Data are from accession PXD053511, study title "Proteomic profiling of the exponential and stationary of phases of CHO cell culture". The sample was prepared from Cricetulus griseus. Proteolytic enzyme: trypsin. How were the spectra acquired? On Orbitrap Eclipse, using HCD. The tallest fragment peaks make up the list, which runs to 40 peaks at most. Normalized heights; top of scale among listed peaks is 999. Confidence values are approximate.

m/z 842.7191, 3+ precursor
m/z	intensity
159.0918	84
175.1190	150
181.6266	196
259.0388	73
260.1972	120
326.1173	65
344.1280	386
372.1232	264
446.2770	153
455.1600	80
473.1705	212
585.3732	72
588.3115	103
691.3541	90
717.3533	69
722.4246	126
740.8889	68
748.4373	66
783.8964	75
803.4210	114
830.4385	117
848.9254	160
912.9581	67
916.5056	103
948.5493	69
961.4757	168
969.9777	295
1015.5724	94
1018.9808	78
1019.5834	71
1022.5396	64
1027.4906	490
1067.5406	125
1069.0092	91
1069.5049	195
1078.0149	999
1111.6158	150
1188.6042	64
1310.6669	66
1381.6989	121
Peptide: C(pyrocam)DITDNQSEVADKTEDYLWLK
Reliability: more likely than not, 75%
Precursor neutral mass: 2525.135 Da
Ion assignments:
159.0918  immonium W
259.0388  b2
260.1972  y2
344.1280  a3
372.1232  b3
446.2770  y3
455.1600  b4-H2O
473.1705  b4
691.3541  y11(2+)
722.4246  y5
740.8889  y12(2+)
848.9254  y14(2+)
912.9581  y15(2+)
969.9777  y16(2+)
1018.9808  y17-NH3(2+)
1027.4906  y17(2+)
1067.5406  y8
1069.0092  y18-H2O(2+)
1069.5049  y18-NH3(2+)
1078.0149  y18(2+)
1310.6669  y10
1381.6989  y11